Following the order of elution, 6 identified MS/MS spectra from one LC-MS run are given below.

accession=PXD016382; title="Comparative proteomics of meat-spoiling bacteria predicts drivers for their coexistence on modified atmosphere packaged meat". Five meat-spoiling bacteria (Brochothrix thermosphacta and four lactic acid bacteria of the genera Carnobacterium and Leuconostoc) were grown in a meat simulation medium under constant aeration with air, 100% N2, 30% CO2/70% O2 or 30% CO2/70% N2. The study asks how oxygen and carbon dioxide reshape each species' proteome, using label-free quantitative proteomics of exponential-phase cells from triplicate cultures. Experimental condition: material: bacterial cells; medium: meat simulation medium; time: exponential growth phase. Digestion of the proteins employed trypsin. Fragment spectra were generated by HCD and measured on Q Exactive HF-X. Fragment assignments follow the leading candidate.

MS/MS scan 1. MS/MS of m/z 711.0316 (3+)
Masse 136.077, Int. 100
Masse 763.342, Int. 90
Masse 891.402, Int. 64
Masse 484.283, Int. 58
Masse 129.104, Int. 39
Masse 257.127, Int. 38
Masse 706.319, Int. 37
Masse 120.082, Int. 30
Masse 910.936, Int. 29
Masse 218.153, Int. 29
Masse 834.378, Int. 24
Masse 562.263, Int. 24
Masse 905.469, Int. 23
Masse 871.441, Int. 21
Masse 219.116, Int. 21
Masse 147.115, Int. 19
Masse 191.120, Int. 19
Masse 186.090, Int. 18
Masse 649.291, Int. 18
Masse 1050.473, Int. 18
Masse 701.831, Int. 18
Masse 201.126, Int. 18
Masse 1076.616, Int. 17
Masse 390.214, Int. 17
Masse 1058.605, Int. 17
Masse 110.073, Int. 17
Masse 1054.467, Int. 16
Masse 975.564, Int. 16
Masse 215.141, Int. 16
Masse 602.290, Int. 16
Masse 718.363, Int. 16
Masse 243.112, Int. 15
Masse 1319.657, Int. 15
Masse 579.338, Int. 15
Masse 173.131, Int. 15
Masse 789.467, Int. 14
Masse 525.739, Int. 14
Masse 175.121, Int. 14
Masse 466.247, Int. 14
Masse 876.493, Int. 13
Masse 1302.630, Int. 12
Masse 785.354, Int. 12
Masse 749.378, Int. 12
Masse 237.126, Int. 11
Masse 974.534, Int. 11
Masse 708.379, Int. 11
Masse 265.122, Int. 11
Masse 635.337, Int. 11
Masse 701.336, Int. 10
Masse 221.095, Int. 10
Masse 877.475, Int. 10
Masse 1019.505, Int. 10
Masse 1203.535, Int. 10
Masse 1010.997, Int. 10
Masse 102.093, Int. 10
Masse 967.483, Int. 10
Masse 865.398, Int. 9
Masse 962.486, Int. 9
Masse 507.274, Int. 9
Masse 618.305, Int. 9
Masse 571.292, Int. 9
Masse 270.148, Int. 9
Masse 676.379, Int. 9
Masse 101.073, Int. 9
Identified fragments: 175.121 y1; 390.214 y3; 562.263 y5; 649.291 y6; 706.319 y7; 763.342 y8; 834.378 y9; 891.402 y10; 1054.467 y11; 676.379 b6; 789.467 b7; 876.493 b8; 975.564 b9; 1076.616 b10; 1058.605 b10-H2O; 186.090 int GAG; 243.112 int GAGG; 136.077 Y immonium
Peptide: KLGVDYISVTYGAGGSGDNTR as its M+1 isotope
Estimated probability: 0.99

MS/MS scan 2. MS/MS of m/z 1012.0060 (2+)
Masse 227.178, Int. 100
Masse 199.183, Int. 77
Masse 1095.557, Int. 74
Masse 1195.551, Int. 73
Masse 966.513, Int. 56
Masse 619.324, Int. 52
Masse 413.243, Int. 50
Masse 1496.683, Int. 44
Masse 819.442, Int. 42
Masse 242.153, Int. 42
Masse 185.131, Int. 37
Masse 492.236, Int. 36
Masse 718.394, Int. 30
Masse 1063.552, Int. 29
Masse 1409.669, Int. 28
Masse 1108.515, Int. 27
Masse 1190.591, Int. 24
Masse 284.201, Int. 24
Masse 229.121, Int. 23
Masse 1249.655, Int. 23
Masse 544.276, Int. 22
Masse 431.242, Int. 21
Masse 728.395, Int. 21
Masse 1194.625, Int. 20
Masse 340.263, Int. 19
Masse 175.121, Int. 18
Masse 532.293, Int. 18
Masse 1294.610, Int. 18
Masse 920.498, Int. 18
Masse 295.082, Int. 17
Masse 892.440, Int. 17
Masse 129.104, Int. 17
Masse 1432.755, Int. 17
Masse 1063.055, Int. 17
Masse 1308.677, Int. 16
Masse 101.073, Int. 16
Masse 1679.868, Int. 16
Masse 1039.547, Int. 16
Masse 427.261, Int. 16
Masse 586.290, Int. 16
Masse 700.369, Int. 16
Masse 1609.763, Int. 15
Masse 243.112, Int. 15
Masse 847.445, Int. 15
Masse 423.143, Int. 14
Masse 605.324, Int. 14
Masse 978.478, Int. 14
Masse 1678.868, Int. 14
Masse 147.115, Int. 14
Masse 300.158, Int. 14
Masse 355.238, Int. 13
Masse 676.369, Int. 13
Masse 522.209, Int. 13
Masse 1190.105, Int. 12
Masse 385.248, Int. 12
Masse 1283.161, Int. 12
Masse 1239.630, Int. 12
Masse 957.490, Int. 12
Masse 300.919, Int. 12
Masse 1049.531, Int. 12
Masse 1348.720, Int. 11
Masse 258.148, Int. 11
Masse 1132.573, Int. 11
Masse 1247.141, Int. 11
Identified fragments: 147.115 y1; 492.236 y4; 605.324 y5; 892.440 y8; 1108.515 y10; 1195.551 y11; 1294.610 y12; 1496.683 y14; 1609.763 y15; 185.131 b2; 284.201 b3; 413.243 b4; 728.395 b7; 129.104 y1-H2O; 258.148 y2-H2O; 385.248 a4; 300.158 int AVE
Peptide: LAVELSDVSSESEALSEEK as its M+1 isotope
Estimated probability: 0.99

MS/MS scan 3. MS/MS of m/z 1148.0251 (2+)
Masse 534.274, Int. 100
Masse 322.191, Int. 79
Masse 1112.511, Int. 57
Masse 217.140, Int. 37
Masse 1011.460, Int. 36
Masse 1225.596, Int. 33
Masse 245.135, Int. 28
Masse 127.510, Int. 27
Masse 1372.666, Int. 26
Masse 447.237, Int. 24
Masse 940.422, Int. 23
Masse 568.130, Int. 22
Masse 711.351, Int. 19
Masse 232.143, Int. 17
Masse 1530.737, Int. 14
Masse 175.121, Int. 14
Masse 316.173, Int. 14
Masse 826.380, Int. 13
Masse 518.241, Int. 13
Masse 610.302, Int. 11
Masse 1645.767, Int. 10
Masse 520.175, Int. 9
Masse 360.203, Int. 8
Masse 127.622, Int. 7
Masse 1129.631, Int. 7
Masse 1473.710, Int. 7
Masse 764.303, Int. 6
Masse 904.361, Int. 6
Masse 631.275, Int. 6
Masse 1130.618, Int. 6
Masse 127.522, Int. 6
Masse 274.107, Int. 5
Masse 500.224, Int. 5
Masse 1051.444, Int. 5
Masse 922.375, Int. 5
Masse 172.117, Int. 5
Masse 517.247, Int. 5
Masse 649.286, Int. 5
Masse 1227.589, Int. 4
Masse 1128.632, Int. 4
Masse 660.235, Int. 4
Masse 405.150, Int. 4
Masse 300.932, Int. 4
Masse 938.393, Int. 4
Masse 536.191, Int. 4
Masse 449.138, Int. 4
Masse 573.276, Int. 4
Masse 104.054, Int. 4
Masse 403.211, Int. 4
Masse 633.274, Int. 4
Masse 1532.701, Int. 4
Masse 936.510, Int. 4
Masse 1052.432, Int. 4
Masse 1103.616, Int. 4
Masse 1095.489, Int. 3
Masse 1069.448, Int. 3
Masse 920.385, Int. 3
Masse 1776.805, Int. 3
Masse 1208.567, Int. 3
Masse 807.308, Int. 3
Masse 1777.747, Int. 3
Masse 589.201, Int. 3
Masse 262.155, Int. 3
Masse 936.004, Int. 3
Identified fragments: 175.121 y1; 232.143 y2; 360.203 y3; 447.237 y4; 610.302 y5; 711.351 y6; 826.380 y7; 940.422 y8; 1011.460 y9; 1112.511 y10; 1225.596 y11; 1372.666 y12; 1473.710 y13; 1530.737 y14; 1645.767 y15; 1776.805 y16; 245.135 b2; 316.173 b3; 764.303 b7; 922.375 b9; 1069.448 b10; 1095.489 y10-NH3; 1208.567 y11-NH3; 500.224 b5-H2O; 904.361 b9-H2O; 1051.444 b10-H2O; 217.140 a2; 274.107 int ASD; 405.150 int ASDM; 449.138 int SDMD; 104.054 M immonium
Peptide: MIASDMDGTFLTANDTYSQGR as its M+1 isotope
Estimated probability: 0.99

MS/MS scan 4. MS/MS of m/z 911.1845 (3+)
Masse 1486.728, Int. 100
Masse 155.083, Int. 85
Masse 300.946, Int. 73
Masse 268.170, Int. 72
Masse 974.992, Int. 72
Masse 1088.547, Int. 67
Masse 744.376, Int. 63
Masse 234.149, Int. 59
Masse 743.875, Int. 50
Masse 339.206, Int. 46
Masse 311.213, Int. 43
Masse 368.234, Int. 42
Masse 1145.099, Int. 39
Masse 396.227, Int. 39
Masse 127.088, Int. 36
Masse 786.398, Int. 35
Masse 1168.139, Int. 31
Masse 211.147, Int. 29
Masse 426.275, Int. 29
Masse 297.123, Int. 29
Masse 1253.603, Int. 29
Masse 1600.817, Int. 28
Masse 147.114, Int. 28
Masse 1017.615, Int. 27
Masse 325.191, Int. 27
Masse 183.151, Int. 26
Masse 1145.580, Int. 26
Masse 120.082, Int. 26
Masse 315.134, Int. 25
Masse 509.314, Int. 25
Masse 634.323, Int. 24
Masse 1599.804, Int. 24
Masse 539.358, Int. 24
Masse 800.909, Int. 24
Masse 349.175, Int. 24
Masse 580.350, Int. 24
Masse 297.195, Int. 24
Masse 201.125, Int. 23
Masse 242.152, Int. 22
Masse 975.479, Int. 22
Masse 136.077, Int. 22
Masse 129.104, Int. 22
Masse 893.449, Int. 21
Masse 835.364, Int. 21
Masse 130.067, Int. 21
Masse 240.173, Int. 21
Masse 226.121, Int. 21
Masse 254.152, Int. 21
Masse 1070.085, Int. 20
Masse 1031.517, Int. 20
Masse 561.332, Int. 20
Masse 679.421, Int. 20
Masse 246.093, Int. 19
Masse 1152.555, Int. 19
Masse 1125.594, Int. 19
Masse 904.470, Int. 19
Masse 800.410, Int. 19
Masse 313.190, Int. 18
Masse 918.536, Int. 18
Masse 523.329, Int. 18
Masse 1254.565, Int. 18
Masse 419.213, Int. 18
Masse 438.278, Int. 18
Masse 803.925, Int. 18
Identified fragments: 147.114 y1; 234.149 y2; 349.175 y3; 561.332 y5; 1486.728 y13; 743.875 y13 2+; 1599.804 y14; 800.410 y14 2+; 155.083 b2; 268.170 b3; 339.206 b4; 396.227 b5; 918.536 b11; 1017.615 b12; 129.104 y1-H2O; 127.088 a2; 240.173 a3; 311.213 a4; 368.234 a5; 226.121 int AGP; 242.152 int LAG; 254.152 int GPV; 313.190 int AAAV; 325.191 int AGPV; 523.329 int PVIAAA; 120.082 F immonium; 744.376 y13 2+ 13C; 800.909 y14 2+ 13C; 1600.817 y14 13C
Peptide: GPLAGPVIAAAVILPSDFHNIDVIDSK as its M+2 isotope
Estimated probability: 0.90

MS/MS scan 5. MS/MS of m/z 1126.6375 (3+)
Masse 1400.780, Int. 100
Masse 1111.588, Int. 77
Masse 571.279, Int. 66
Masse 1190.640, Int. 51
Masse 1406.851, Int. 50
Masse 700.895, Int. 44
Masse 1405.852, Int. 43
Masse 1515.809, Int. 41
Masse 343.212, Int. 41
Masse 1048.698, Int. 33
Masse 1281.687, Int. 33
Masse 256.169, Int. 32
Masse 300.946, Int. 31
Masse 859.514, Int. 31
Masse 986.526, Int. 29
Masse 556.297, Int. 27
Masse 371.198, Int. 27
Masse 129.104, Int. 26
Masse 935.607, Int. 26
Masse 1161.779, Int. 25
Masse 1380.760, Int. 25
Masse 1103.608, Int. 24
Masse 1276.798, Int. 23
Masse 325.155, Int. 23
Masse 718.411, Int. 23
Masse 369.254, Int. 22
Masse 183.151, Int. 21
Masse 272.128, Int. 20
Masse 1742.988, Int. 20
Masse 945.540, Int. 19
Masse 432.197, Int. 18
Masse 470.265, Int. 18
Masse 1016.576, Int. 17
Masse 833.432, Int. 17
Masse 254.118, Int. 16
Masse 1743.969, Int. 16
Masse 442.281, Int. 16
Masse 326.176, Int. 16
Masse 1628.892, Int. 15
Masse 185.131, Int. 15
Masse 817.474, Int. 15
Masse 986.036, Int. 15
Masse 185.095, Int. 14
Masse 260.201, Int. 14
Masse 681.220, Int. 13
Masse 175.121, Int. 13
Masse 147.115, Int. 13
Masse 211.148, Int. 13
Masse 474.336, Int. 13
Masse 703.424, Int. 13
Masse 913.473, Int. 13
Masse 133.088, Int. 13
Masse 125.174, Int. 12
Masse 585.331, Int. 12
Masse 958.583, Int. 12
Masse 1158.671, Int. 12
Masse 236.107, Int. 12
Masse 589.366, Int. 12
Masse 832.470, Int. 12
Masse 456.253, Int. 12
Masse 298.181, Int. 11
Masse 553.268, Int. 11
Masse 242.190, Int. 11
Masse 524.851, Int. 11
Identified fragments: 147.115 y1; 260.201 y2; 474.336 y4; 589.366 y5; 718.411 y6; 817.474 y7; 945.540 y8; 1016.576 y9; 1103.608 y10; 1190.640 y11; 1400.780 y13; 700.895 y13 2+; 1515.809 y14; 1628.892 y15; 986.036 y19 2+; 185.131 b2; 256.169 b3; 369.254 b4; 935.607 b9; 1048.698 b10; 524.851 b10 2+; 1161.779 b11; 1276.798 b12; 1405.852 b13; 703.424 b13 2+; 129.104 y1-H2O; 242.190 y2-H2O; 183.151 int PI-CO; 185.095 int PS; 211.148 int PI; 254.118 int PSS-H2O; 272.128 int PSS; 298.181 int PIS; 326.176 int PDI; 456.253 int PSSAL; 571.279 int PSSALD; 1406.851 b13 13C
Peptide: ALALKPDILLLDEPSSALDPISSAQVEDTLLK as its M+2 isotope
Estimated probability: 0.99

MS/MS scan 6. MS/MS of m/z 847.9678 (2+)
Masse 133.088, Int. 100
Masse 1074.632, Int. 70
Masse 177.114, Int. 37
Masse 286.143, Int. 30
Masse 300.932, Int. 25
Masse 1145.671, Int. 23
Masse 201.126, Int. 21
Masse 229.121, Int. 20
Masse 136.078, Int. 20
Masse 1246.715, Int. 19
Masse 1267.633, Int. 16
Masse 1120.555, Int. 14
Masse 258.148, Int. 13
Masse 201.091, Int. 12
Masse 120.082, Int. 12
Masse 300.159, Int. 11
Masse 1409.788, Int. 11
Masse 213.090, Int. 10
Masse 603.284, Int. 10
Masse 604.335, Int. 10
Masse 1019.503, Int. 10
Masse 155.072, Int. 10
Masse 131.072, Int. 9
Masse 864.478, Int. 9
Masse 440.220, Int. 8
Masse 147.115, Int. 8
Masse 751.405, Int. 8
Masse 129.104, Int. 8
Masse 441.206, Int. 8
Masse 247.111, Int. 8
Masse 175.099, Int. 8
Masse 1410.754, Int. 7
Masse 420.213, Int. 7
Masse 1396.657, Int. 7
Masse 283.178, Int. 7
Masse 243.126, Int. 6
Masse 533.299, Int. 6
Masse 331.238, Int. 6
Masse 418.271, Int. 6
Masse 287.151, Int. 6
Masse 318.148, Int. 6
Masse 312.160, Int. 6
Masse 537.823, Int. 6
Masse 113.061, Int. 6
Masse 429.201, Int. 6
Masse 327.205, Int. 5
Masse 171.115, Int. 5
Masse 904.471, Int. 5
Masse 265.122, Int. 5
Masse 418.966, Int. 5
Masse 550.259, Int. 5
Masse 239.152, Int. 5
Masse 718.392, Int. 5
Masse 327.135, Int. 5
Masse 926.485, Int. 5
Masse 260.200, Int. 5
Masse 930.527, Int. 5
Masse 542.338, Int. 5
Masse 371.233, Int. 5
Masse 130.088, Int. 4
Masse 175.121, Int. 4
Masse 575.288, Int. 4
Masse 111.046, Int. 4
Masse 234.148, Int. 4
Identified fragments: 147.115 y1; 234.148 y2; 420.213 y4; 533.299 y5; 604.335 y6; 751.405 y7; 864.478 y8; 1074.632 y10; 537.823 y10 2+; 1145.671 y11; 1246.715 y12; 1409.788 y13; 286.143 b3; 550.259 b5; 129.104 y1-H2O; 130.088 y1-NH3; 603.284 b6-H2O; 258.148 a3; 300.159 int LAD; 542.338 int PILFA; 120.082 F immonium; 136.078 Y immonium
Peptide: N(deam)GIYTAPILFALADSK
Estimated probability: 0.95